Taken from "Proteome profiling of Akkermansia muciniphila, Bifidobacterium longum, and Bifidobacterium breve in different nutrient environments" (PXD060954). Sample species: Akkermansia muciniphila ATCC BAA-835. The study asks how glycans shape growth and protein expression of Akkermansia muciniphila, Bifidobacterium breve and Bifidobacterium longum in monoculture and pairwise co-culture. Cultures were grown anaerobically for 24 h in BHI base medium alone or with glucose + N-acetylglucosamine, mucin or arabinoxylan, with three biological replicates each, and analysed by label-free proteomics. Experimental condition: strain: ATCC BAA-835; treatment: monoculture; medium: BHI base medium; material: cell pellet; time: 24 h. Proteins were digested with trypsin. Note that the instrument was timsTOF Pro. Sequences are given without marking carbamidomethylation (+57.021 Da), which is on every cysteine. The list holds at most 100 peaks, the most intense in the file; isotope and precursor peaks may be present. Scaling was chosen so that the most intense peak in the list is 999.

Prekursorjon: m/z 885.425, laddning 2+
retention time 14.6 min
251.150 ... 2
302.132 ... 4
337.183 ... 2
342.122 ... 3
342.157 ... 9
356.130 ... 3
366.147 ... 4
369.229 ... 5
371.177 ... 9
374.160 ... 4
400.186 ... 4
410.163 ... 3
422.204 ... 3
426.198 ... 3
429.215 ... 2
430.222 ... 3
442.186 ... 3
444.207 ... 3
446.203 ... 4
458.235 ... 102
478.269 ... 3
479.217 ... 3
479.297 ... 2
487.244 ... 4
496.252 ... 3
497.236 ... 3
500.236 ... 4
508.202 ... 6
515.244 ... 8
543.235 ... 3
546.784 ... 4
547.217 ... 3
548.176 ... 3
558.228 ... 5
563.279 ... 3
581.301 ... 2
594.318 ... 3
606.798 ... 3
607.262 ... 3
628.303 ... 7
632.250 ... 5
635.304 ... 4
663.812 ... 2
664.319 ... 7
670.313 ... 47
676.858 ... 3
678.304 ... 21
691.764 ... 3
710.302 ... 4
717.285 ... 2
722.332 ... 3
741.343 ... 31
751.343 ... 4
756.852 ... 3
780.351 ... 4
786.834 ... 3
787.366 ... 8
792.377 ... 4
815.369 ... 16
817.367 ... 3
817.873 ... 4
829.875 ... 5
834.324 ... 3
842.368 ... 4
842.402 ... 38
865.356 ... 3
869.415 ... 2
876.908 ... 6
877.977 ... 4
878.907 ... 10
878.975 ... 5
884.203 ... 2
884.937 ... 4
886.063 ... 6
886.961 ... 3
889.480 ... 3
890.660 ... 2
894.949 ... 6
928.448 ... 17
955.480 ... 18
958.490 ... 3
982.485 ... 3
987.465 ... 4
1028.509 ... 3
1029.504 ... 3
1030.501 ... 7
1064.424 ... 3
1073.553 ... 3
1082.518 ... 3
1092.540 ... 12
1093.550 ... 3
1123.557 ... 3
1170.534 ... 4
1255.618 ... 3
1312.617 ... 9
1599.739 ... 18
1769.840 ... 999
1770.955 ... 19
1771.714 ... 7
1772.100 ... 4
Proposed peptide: GISADAYHLTAPDPEGR (high, 90%)
Share of listed intensity explained: 82% | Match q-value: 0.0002 | Measured neutral mass: 1768.835 Da | Specificity: one end was not made by the enzyme | Residues the ladder does not order: G1-I2, A4-D5, P12-D13, P14-R17
Assigned peaks: 426.198: b5-18, 444.207: b5, 458.235: y4, 497.236: b6-18, 515.244: b6, 628.303: y11^2+, 670.313: y6, 678.304: b7, 741.343: y7, 756.852: y14^2+, 787.366: a8, 815.369: b8, 842.402: y8, 876.908: p-17^2+, 928.448: b9, 955.480: y9, 1029.504: b10, 1082.518: b11-18, 1092.540: y10, 1093.550: y10 isotope, 1255.618: y11, 1312.617: b13, 1599.739: y15, 1769.840: p